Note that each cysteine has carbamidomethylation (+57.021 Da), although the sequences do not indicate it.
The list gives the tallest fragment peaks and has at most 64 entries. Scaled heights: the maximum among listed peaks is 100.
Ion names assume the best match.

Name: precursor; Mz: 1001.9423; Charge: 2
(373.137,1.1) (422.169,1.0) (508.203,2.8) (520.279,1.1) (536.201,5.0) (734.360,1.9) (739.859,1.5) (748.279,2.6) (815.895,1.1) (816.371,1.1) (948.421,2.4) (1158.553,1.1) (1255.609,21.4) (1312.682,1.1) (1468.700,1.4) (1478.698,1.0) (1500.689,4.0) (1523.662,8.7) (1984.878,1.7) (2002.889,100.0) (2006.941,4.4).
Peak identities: prec (2002.889); y_11 (1255.609); b_5 (536.201); a_5 (508.203); b_7 (748.279); y_8 (948.421); y_10 (1158.553); int(PDPPI) (520.279); b_4 (373.137)
Top hit: GAEDYPDPPIPHSYSSDR [strong]
Elemental formula: C87H123N23O32
Calculated monoisotopic mass: 2001.8704 Da
Precursor mass error: -0.2 ppm
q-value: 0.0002
Protein match: Sorbin and SH3 domain-containing protein 2 (SORBS2, O94875)
Protein positions: 1003-1020
Protein's organism: Homo sapiens
Precursor neutral mass: 2001.870 Da

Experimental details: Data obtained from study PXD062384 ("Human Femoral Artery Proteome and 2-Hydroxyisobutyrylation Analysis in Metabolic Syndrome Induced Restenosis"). Organism(s): Homo sapiens. Proteins were proteolysed with trypsin. Mass spectrometer used: timsTOF Pro. Fragment peaks have been charge-reduced to 1+ wherever their charge could be determined.